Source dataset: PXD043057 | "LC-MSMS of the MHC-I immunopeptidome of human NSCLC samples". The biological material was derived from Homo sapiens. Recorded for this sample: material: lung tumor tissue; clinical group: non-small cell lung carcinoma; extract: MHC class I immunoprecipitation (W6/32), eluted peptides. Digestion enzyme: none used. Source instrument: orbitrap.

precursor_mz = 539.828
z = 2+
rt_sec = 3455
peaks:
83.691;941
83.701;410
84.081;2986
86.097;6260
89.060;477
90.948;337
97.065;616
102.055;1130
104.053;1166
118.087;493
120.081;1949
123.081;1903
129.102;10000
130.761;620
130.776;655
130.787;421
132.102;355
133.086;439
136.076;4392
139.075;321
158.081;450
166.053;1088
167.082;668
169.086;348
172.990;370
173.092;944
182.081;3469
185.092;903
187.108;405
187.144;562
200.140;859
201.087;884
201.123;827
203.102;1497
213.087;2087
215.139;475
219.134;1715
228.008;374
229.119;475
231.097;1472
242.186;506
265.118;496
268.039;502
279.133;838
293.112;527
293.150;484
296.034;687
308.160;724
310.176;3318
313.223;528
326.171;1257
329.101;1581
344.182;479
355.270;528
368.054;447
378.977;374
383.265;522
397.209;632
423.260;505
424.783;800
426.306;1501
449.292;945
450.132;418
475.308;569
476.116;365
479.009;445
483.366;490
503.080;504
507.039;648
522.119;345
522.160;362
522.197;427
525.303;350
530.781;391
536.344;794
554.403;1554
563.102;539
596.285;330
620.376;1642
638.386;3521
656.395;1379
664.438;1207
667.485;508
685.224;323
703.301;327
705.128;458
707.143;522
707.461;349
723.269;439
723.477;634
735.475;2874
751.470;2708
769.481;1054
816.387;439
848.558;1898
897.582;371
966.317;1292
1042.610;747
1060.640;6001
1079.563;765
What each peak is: 182.081 [y(1)] | 310.176 [y(2)] | 423.260 [y(3)] | 536.344 [y(4)] | 664.438 [y(5)] | 735.475 [y(6)] | 848.558 [y(7)] | 424.783 [y(7)^2+] | 475.308 [y(8)^2+] | 231.097 [b(2)] | 344.182 [b(3)] | 656.395 [b(6)] | 769.481 [b(7)] | 897.582 [b(8)] | 449.292 [b(8)^2+] | 293.150 [y(2)-NH3] | 213.087 [b(2)-H2O] | 326.171 [b(3)-H2O] | 397.209 [b(4)-H2O] | 525.303 [b(5)-H2O] | 638.386 [b(6)-H2O] | 751.470 [b(7)-H2O] | 102.055 [a(1)] | 203.102 [a(2)] | 187.144 [internal-TI-CO] | 200.140 [internal-AK] | 215.139 [internal-TI] | 242.186 [internal-KL] | 313.223 [internal-IAK] | 355.270 [internal-KLI] | 426.306 [internal-IAKL] | 483.366 [internal-KLIK] | 84.081 [immonium K-NH3] | 86.097 [immonium L/I] | 136.076 [immonium Y]
Matches:
1) ETIAKLIKY (99%)
Modifications: none
Formula: C51H87N11O14
Explained intensity: 48%
Measured neutral mass: 1077.641 Da